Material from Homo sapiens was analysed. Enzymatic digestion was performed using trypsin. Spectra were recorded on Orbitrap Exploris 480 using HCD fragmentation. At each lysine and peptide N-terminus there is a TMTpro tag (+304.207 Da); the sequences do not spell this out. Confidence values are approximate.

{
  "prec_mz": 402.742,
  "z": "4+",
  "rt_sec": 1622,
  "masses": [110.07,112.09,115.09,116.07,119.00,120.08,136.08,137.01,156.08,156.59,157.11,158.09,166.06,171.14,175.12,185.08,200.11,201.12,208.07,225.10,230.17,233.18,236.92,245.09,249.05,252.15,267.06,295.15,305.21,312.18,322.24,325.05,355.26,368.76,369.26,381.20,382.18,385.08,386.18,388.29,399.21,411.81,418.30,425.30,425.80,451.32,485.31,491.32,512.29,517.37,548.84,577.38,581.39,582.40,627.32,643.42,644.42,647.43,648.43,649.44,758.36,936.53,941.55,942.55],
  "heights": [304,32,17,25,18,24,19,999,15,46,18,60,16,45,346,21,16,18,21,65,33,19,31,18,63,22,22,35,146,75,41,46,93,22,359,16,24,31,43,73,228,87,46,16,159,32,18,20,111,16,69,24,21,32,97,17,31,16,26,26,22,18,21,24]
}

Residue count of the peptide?
8 residues.

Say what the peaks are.
y(1): 175.12
y(2): 312.18
y(2)++: 156.59
y(3): 399.21
y(3)++: 200.11
y(4): 512.29
y(5): 627.32
y(6): 758.36
b(1)++: 369.26
b(2)++: 425.80
b(3)++: 491.32
b(4)++: 548.84
y(1)-H2O: 157.11
y(1)-NH3: 158.09
y(2)-NH3: 295.15
y(3)-H2O: 381.20
y(3)-NH3: 382.18
LS internal: 201.12
SH internal: 225.10
H immonium: 110.07
R-NH3 immonium: 112.09
cleaved tag: 305.21

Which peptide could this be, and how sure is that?
1. KLMDLSHR: 0.99

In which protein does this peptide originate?
Nucleoporin p54 (NUP54, Q7Z3B4), residues 378 to 385.